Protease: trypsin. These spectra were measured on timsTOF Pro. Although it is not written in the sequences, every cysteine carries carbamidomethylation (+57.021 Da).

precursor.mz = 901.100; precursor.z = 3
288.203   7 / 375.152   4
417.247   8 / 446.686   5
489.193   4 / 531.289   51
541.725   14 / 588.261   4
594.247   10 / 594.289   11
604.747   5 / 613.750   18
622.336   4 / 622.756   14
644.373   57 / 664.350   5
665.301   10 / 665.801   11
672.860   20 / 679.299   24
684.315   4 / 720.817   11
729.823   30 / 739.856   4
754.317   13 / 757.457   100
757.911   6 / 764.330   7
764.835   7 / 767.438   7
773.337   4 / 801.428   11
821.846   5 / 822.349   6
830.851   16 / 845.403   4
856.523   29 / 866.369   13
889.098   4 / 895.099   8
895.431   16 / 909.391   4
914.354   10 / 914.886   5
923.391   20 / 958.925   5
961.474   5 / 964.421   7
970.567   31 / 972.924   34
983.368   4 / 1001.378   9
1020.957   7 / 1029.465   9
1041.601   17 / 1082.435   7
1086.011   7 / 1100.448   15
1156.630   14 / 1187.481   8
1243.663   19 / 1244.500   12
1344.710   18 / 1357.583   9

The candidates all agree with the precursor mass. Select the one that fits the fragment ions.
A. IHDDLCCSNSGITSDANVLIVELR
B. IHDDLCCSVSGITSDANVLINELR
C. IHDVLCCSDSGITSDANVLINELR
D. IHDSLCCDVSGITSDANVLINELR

(B)
Matched b and y fragment ions: 6 for A, 34 for B, 30 for C and 31 for D.

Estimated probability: 99%
Fragment annotation: 288.203 y2; 417.247 y3; 531.289 y4; 644.373 y5; 757.457 y6; 856.523 y7; 970.567 y8; 1041.601 y9; 1156.630 y10; 1243.663 y11; 622.336 y11^2; 1344.710 y12; 672.860 y12^2; 757.911 y14^2; 801.428 y15^2; 594.289 b5; 754.317 b6; 914.354 b7; 1001.378 b8; 1100.448 b9; 1187.481 b10; 594.247 b10^2; 1244.500 b11; 622.756 b11^2; 1357.583 b12; 679.299 b12^2; 729.823 b13^2; 773.337 b14^2; 830.851 b15^2; 866.369 b16^2; 923.391 b17^2; 972.924 b18^2; 1029.465 b19^2; 1086.011 b20^2; 664.350 y12-17^2; 983.368 b8-18; 1082.435 b9-18; 541.725 b9-18^2; 613.750 b11-18^2; 720.817 b13-18^2; 764.330 b14-18^2; 821.846 b15-18^2; 914.886 b17-17^2; 964.421 b18-17^2; 1020.957 b19-17^2; 895.099 precursor-18^3; 895.431 precursor-17^3; 375.152 int(TSDA); 764.835 b14-18^2+i; 822.349 b15-18^2+i